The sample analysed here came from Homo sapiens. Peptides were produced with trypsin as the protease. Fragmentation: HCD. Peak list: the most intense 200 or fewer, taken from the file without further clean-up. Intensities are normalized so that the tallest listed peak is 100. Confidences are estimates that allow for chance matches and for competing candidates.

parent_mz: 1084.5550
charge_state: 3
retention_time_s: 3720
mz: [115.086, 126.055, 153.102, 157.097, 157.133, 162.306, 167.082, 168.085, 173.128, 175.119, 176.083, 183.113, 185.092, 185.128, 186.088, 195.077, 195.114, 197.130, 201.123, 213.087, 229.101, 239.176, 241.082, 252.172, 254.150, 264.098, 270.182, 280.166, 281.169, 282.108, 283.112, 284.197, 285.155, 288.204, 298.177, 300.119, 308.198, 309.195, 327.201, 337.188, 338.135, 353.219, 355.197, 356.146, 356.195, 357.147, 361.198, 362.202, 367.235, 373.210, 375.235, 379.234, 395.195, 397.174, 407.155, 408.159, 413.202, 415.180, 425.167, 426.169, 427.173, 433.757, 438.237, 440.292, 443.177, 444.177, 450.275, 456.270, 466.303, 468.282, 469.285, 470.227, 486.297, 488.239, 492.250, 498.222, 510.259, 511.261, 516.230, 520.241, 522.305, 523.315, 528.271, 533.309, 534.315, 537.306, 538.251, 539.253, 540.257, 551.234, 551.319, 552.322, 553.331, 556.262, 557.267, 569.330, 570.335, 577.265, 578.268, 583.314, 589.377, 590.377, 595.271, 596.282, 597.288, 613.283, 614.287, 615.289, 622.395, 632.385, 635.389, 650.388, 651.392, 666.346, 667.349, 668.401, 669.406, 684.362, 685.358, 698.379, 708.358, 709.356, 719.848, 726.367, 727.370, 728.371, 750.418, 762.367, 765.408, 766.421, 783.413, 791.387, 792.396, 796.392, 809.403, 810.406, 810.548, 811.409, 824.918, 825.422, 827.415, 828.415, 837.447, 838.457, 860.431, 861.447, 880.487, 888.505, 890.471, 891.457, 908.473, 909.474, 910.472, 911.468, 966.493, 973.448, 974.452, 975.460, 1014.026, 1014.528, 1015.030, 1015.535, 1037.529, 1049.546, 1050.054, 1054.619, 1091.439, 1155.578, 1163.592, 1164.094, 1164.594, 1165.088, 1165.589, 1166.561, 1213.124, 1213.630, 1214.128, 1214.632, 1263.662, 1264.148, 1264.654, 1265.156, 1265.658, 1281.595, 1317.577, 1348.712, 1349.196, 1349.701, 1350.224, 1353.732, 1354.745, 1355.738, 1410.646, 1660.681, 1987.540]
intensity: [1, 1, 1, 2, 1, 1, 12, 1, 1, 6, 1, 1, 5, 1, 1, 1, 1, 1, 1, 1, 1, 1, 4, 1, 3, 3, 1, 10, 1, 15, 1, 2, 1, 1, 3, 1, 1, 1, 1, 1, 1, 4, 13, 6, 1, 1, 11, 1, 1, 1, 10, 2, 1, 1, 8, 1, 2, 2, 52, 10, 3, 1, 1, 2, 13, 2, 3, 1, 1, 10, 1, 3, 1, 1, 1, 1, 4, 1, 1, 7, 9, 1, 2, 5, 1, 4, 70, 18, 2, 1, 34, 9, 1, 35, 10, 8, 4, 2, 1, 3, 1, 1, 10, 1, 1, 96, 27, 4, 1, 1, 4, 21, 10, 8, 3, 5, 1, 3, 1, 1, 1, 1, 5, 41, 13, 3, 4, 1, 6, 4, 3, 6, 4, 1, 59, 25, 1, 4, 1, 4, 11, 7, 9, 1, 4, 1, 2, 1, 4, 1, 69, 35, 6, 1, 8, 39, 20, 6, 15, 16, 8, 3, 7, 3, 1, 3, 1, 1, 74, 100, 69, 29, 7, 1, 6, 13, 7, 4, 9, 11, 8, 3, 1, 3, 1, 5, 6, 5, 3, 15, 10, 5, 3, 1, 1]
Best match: [Acetyl]-TDPSLGLTVPMAPPLAPLPPRDPNGAGSEWR - 0.99
Cleavages seen: 15 of 30
Species: Homo sapiens
Neutral mass: 3250.643 Da
Fragment annotation: internal PS-CO at 157.097; internal LA-CO at 157.133; internal PS-H2O at 167.082; internal PS-H2O iso1 at 168.085; internal SL-CO at 173.128; y1 at 175.119; internal SL-H2O at 183.113; internal PS at 185.092; internal LA at 185.128; internal GAG at 186.088; internal PP at 195.114; internal VP at 197.130; internal SL at 201.123; internal DP at 213.087; internal PM at 229.101; b2-H2O at 241.082; internal PSL-H2O at 280.166; internal PSL-H2O iso1 at 281.169; internal DPS-H2O at 282.108; internal DPS-H2O iso1 at 283.112; internal LGL at 284.197; internal PSL at 298.177; internal DPS at 300.119; internal PPL at 308.198; b3-H2O at 338.135; internal PSLG at 355.197; b3 at 356.146; b3 iso1 at 357.147; y2 at 361.198; y2 iso1 at 362.202; internal APPL at 379.234; internal DPSL at 413.202; a4 at 415.180; b4-H2O at 425.167; b4-H2O iso1 at 426.169; b4-H2O iso2 at 427.173; b4 at 443.177; b4 iso1 at 444.177; internal PSLGL at 468.282; internal PSLGL iso1 at 469.285; b5-H2O at 538.251; b5-H2O iso1 at 539.253; b5-H2O iso2 at 540.257; b5 at 556.262; b5 iso1 at 557.267; internal PSLGLT at 569.330; internal PSLGLT iso1 at 570.335; b6-H2O at 595.271; b6 at 613.283; b6 iso1 at 614.287; b6 iso2 at 615.289; b7-H2O at 708.358; b7-H2O iso1 at 709.356; y13^2+ at 719.848; b7 at 726.367; b7 iso1 at 727.370; b7 iso2 at 728.371; b8-H2O at 809.403; b8-H2O iso1 at 810.406; b8-H2O iso2 at 811.409; y15^2+ at 824.918; b8 at 827.415; b8 iso1 at 828.415; y16^2+ at 860.431; b9-H2O at 908.473; b9-H2O iso1 at 909.474; b9-H2O iso2 at 910.472; b9-H2O iso3 at 911.468; y9 at 973.448; y9 iso1 at 974.452; y9 iso2 at 975.460; y19^2+ at 1014.026; y19^2+ iso1 at 1014.528; y19^2+ iso2 at 1015.030; y19^2+ iso3 at 1015.535; y20^2+ at 1049.546; y20^2+ iso1 at 1050.054; y22^2+ at 1163.592; y22^2+ iso1 at 1164.094; y22^2+ iso2 at 1164.594; y22^2+ iso3 at 1165.088; y23^2+ at 1213.124; y23^2+ iso1 at 1213.630; y23^2+ iso2 at 1214.128; y23^2+ iso3 at 1214.632; y26^2+ at 1348.712